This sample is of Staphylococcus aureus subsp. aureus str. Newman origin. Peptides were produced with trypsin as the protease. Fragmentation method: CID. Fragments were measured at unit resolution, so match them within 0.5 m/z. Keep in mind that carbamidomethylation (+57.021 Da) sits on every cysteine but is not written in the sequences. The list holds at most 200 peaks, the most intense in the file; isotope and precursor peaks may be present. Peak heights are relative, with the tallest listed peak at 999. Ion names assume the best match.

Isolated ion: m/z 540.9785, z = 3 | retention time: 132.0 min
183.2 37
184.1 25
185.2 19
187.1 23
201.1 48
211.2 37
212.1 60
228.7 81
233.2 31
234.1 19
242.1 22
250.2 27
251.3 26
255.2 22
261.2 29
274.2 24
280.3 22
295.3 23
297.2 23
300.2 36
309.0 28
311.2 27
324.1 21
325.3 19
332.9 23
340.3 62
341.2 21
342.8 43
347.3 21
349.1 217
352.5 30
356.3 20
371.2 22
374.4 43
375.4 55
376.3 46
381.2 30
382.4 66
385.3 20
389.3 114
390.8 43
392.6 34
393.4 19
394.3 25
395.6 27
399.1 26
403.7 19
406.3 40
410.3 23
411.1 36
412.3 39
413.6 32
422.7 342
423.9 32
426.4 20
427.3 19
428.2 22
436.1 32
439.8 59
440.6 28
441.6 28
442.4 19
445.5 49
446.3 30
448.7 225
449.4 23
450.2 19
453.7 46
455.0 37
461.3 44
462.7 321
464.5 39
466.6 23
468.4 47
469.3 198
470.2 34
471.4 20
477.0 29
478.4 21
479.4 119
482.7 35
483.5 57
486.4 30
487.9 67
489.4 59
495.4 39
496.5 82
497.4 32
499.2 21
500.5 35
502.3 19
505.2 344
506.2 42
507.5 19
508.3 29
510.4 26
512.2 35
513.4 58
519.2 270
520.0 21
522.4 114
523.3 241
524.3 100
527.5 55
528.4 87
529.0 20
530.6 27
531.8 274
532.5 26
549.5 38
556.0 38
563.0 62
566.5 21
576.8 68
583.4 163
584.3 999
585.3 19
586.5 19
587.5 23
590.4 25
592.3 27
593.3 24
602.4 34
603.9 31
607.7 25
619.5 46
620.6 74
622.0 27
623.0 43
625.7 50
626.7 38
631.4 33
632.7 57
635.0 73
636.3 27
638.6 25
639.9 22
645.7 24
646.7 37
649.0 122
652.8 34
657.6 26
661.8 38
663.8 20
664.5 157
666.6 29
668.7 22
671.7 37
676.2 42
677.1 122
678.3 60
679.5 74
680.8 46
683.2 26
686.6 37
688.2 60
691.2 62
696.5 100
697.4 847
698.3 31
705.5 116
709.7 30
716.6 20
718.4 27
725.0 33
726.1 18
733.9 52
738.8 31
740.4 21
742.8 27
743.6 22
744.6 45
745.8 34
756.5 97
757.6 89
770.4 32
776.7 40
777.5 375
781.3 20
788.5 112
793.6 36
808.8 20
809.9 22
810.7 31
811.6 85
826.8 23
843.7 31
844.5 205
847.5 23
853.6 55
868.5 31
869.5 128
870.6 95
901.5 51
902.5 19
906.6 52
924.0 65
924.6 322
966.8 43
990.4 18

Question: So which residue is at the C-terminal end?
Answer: K (lysine).

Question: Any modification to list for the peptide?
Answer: Yes. Modification list: a heavy SILAC label on K2 and a heavy SILAC label on K15.

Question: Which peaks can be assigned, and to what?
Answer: {"469.3": "y5", "584.3": "y6", "697.4": "y7", "349.1": "y7++", "844.5": "y8", "422.7": "y8++", "479.4": "y9++", "478.4": "b4", "664.5": "b6", "777.5": "b7", "389.3": "b7++", "924.6": "b8", "462.7": "b8++", "519.2": "b9++", "649.0": "b12++", "705.5": "b13++", "696.5": "b13-H2O++", "470.2": "y5 M+1", "585.3": "y6 M+1", "698.3": "y7 M+1"}

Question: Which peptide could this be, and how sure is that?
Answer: LK[Label:13C(6)15N(2)]DIADLFLDSGLGK[Label:13C(6)15N(2)] (confidence 0.99)

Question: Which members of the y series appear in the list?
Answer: y5, y6, y7, y8 and y9.

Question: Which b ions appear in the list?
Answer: b4, b6, b7, b8, b9, b12 and b13.

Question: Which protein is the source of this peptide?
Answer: Chromosome partition protein Smc (smc, A0A0H3K892), residues 122 to 136.